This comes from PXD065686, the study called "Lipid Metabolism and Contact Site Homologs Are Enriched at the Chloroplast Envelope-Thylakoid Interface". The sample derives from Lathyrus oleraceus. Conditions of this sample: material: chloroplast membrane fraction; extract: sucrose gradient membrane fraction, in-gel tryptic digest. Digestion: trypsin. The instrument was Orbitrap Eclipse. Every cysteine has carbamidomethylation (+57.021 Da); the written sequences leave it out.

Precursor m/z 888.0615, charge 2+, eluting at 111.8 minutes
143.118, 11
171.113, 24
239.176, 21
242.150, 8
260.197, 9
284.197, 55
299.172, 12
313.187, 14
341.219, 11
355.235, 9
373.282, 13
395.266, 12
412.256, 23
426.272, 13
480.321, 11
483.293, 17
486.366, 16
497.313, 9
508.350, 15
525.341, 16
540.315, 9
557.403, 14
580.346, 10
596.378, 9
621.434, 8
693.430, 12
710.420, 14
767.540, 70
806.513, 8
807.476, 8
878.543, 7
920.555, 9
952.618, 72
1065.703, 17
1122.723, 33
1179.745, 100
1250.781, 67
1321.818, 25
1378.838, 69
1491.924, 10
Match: VALLGAAGGIGQPLALLIK, probability 99%
PTMs: none | Molecular formula: C83H147N21O21 | Calculated mass: 1774.1080 Da | Matched intensity: 81% | Cleavages seen: 14 of 18 | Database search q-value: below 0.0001 | Precursor neutral mass: 1774.108 Da
Assigned peaks:
ion	m/z
y(2)	260.20
y(3)	373.28
y(4)	486.37
y(5)	557.40
y(7)	767.54
y(9)	952.62
y(10)	1065.70
y(11)	1122.72
y(12)	1179.75
y(13)	1250.78
y(14)	1321.82
y(15)	1378.84
y(16)	1491.92
b(2)	171.11
b(3)	284.20
b(6)	525.34
b(7)	596.38
b(9)	710.42
a(2)	143.12
internal LGA	242.15
internal IGQ	299.17
internal LGAA	313.19
internal ALLG	355.24
internal PLAL	395.27
internal PLALL	508.35
internal PLALLI	621.43